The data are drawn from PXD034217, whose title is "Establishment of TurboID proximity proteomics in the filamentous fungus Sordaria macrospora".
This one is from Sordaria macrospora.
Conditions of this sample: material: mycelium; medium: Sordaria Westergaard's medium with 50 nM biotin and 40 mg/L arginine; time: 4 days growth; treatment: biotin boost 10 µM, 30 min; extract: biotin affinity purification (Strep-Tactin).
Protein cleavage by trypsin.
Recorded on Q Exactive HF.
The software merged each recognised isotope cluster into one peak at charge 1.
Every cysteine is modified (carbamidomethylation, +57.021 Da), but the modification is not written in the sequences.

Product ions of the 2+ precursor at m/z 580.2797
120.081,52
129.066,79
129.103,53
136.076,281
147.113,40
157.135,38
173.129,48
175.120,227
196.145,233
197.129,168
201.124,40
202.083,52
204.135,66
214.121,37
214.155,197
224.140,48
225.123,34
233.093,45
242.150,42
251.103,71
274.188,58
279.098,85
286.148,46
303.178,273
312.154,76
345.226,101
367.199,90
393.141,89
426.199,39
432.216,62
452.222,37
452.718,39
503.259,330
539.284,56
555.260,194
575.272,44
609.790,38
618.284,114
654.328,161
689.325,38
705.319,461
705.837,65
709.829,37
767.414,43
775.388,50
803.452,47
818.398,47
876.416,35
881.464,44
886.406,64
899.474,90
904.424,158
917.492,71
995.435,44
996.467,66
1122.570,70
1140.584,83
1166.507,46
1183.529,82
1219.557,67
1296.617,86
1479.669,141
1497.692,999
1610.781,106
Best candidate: YDNLVGMYGK (99%)
PTMs: none; Mass error: +5.9 ppm; Matched intensity: 18%; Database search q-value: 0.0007; Protein's organism: Sordaria macrospora; Observed mass: 1158.545 Da
What each peak is:
129.103: y1-H2O
136.076: Y immonium
147.113: y1
204.135: y2
251.103: a2
279.098: b2
367.199: y3
393.141: b3
555.260: y5
654.328: y6
767.414: y7
881.464: y8
995.435: b9-H2O